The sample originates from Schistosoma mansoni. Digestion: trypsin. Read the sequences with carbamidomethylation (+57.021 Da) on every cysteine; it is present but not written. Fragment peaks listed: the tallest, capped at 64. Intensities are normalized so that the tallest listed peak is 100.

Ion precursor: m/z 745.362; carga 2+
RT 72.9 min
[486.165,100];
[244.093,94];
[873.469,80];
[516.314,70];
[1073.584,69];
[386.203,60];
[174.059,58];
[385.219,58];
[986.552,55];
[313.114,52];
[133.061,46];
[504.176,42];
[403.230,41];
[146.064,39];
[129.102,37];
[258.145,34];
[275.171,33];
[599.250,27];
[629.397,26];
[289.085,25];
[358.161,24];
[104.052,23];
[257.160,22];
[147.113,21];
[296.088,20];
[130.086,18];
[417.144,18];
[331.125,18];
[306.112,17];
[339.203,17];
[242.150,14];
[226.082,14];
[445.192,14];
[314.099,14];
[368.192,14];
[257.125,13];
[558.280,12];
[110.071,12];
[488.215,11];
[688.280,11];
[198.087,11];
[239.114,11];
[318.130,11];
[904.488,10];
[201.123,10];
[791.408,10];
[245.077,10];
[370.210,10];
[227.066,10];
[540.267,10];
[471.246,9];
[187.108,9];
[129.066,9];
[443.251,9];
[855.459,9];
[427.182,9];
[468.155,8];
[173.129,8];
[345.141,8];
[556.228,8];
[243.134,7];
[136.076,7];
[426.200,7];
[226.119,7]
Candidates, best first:
1. (+42.01)-MDQSLEDIIQQK: near certain
Modifications: acetylation on the N-terminus | Elemental formula: C62H104N16O24S | Calculated mass: 1488.7130 Da | Cleavages seen: 10 of 11 | Order not shown by the fragments: E6-D7
Annotated peaks: [(104.052, "immonium M"), (129.102, "y1-H2O"), (130.086, "y1-NH3"), (146.064, "a1"), (147.113, "y1"), (173.129, "int(SL-CO)"), (174.059, "b1"), (201.123, "int(SL)"), (227.066, "int(ED-H2O)"), (242.150, "int(IQ)"), (243.134, "int(LE)"), (244.093, "int(DQ)"), (245.077, "int(ED)"), (257.125, "int(QQ)"), (257.160, "y2-H2O"), (258.145, "y2-NH3"), (275.171, "y2"), (289.085, "b2"), (313.114, "int(DQS-H2O)"), (331.125, "int(DQS)"), (358.161, "int(LED)"), (370.210, "int(IQQ)"), (385.219, "y3-H2O"), (386.203, "y3-NH3"), (403.230, "y3"), (417.144, "b3"), (445.192, "int(SLED)"), (471.246, "int(LEDI)"), (486.165, "b4-H2O"), (504.176, "b4"), (516.314, "y4"), (599.250, "b5-H2O"), (629.397, "y5"), (855.459, "y7-H2O"), (873.469, "y7"), (986.552, "y8"), (1073.584, "y9")]